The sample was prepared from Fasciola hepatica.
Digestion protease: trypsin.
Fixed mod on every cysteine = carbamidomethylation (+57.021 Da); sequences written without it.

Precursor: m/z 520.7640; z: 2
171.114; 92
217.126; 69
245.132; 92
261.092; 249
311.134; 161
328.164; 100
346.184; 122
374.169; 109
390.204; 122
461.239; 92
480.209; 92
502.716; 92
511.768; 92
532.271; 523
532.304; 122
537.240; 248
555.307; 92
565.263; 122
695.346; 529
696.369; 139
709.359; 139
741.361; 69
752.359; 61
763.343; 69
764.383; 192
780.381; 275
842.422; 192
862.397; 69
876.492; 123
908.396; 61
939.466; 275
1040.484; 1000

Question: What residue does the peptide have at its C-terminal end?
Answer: That is arginine (R).

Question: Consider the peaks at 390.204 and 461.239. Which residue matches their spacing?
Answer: The two peaks differ by 71.035; this matches alanine (A), residue mass 71.037.

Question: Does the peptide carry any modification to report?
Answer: Negative.

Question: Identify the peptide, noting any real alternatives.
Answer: TPFYAATNR (confidence 0.99)

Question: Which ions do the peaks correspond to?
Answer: 171.11 (a2) | 328.16 (b3-H2O) | 390.20 (y3) | 461.24 (y4) | 695.35 (y6) | 752.36 (b7) | 842.42 (y7) | 939.47 (y8)

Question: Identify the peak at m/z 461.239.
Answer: The ion at m/z 461.239 is y4, corresponding to the last 4 residues (ATNR), charge 1+.

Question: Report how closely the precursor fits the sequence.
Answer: Theoretical m/z 520.7616; mass error +4.6 ppm.